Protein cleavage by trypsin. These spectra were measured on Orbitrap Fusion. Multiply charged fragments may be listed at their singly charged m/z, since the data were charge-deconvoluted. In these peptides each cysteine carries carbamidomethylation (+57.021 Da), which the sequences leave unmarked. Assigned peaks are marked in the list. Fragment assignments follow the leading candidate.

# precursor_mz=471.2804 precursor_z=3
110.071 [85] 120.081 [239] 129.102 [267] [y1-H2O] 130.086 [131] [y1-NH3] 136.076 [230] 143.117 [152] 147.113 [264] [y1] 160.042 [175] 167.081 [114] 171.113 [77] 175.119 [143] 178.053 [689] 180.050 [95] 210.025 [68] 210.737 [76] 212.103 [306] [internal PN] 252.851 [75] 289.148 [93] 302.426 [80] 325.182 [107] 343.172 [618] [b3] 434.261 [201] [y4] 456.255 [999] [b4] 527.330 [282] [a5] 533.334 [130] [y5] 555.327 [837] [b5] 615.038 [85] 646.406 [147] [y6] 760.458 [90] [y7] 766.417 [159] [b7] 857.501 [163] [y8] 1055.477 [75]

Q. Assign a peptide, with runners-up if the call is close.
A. RADLVPNLVSTVK
Est. probability: 99%